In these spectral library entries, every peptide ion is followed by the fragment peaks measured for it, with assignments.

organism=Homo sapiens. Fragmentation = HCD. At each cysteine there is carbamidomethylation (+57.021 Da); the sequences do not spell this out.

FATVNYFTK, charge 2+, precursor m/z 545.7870
{120.082, 100.0} = Imm-F
{129.103, 19.6} = y1-H2O
{130.066, 5.6}
{130.087, 6.1} = y1-NH3
{136.077, 6.4} = Imm-Y
{147.114, 12.4} = y1
{173.130, 11.0} = internal TV-CO
{175.088, 23.5}
{175.120, 5.6}
{185.166, 28.1}
{191.119, 48.4} = a2
{201.125, 9.3} = internal TV
{213.161, 7.5}
{219.114, 28.0} = b2
{248.162, 9.8} = y2
{275.210, 5.8}
{315.169, 5.0} = internal TVN
{320.164, 8.8} = b3
{395.232, 17.1} = y3
{425.185, 6.0} = internal NYF
{445.316, 6.4}
{463.247, 7.7} = y8-H2O²⁺
{558.298, 11.4} = y4
{586.801, 7.0}
{587.297, 8.5}
{653.315, 4.8}
{653.825, 6.3}
{672.338, 34.8} = y5
{688.419, 9.3}
{710.822, 8.4}
{760.368, 5.6}
{771.406, 18.6} = y6
{803.443, 6.1}
{845.495, 10.9}
{872.456, 52.6} = y7
{882.439, 6.0}
{917.492, 11.1}
{925.481, 5.4} = y8-H2O
{943.505, 18.1} = y8
{988.535, 11.1}
How sure: 99%

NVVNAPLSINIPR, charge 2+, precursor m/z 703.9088
{136.076, 32.4}
{185.092, 16.9}
{186.087, 11.2}
{186.123, 36.9} = a2
{214.118, 37.6} = b2
{219.101, 26.8}
{242.113, 40.4}
{250.119, 4.1}
{251.103, 4.0}
{253.118, 19.3}
{261.124, 3.7}
{272.171, 22.9} = y2
{285.154, 7.3} = internal VNA
{294.951, 8.6}
{299.135, 100.0}
{313.187, 20.2} = b3
{321.155, 6.8}
{354.172, 5.2}
{376.150, 24.1}
{382.166, 15.1}
{434.203, 8.5}
{436.222, 4.8}
{447.223, 16.1}
{453.194, 8.0}
{462.198, 14.1}
{471.212, 44.3}
{475.218, 28.5}
{481.240, 11.2} = b5-NH3
{498.266, 24.4} = b5
{499.283, 6.4}
{612.384, 4.1} = y5
{693.318, 5.2}
{699.418, 6.3} = y6
{779.409, 4.1}
{894.436, 5.5}
{909.552, 62.0} = y8
{945.415, 9.0}
{980.588, 12.9} = y9
{1094.627, 30.0} = y10
{1193.695, 10.2} = y11
How sure: 99%